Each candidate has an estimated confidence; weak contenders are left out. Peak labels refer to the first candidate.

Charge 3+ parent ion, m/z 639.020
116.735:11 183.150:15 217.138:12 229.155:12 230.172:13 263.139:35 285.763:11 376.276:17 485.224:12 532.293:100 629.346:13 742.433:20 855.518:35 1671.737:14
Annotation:
- 263.14: y2 +PF
- 532.29: b3 +[TMT6plex]-STN
- 629.35: b4 +P
- 742.43: b5 +I
- 855.52: b6 +I
- 230.17: intact tag
Match: [TMT6plex]-STNPIIMIGPGTGIAPF
Probability correct: 0.90
Formula: C85[13C]4H144N19[15N]O24S
Monoisotopic mass: 1914.0488 Da
Explained intensity: 68%
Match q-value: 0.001
Neutral mass: 1914.038 Da
Order taken from the database: S1-N3, M7-A15, P16-F17

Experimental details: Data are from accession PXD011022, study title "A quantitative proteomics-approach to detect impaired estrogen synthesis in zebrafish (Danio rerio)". Organism(s): Danio rerio. The sample: material: liver; time: 21 days exposure. The protease here was trypsin. Acquired on Q Exactive.